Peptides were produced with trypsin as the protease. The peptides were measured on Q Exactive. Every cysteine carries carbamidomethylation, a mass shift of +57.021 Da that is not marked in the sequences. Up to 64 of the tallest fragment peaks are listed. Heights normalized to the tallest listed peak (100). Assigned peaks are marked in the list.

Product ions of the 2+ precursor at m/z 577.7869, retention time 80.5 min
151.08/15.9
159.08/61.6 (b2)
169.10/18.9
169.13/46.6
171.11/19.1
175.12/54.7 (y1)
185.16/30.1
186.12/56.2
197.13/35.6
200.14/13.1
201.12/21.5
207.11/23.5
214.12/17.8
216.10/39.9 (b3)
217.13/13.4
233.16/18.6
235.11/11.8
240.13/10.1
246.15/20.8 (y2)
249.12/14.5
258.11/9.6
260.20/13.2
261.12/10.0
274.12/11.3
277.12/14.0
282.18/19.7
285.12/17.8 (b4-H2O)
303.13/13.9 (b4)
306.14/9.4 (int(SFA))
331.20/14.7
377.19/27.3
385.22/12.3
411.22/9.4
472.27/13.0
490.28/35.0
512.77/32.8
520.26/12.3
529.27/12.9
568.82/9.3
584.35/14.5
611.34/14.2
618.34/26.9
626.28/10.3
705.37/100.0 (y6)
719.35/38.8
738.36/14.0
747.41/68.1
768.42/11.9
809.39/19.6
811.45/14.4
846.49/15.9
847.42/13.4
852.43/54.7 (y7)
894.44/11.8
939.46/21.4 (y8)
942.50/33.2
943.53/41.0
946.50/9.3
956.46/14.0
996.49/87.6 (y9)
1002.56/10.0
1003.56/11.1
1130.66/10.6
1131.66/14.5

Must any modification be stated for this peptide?
Yes, namely oxidation on M9.

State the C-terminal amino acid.
Arginine, i.e. R.

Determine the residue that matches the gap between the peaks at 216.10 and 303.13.
For a gap of 87.03, the match is serine (S), with residue mass 87.03.

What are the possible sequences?
SAGSFAQLM[Oxidation]AR - 0.99

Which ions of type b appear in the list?
b2, b3 and b4.

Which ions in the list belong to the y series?
y1, y2, y6, y7, y8 and y9.

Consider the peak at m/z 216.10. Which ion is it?
m/z 216.10 is assigned as b3, that is, the first 3 residues (SAG), charge 1+.

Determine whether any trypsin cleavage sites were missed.
There are none.